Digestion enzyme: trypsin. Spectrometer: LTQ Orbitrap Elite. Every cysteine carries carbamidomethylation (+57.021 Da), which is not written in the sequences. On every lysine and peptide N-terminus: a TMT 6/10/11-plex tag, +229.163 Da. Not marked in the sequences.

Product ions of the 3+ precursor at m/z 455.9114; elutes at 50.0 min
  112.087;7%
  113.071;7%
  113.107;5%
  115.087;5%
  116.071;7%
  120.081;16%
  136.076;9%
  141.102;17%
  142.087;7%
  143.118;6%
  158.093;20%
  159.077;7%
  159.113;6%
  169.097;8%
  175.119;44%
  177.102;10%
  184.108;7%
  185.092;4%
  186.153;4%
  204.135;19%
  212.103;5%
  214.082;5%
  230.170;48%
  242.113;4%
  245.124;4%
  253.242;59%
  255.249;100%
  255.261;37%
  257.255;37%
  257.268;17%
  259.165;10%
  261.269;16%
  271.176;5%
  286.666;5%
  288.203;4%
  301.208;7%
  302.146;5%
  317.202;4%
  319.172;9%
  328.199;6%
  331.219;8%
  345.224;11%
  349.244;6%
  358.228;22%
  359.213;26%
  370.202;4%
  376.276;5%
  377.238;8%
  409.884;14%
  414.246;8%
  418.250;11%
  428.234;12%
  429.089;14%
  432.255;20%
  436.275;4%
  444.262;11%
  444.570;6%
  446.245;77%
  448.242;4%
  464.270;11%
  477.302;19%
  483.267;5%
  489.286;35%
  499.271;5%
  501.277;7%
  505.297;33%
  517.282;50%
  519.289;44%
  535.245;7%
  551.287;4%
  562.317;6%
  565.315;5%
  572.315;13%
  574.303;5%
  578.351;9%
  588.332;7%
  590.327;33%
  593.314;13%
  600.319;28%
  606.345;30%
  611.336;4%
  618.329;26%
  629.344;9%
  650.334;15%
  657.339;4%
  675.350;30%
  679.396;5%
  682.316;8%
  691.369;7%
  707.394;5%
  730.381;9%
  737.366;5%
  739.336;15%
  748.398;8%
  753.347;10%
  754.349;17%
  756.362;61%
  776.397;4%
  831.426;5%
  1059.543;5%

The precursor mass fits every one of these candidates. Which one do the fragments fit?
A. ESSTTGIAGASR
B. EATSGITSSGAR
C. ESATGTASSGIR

C

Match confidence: 99%
What each peak is:
mz,ion
112.087,R-NH3 immonium
158.093,y1-NH3
175.119,y1
230.170,tag ion
271.176,y2-NH3
288.203,y2
328.199,y3-NH3
331.219,a1
345.224,y3
359.213,b1
414.246,y4-H2O
418.250,a2
428.234,b2-H2O
432.255,y4
446.245,b2
489.286,a3
499.271,b3-H2O
501.277,y5-H2O
517.282,b3
519.289,y5
572.315,y6-H2O
590.327,y6
600.319,b4-H2O
618.329,b4
657.339,b5-H2O
675.350,b5
691.369,y7
730.381,y8-H2O
748.398,y8
776.397,b6
831.426,y9-H2O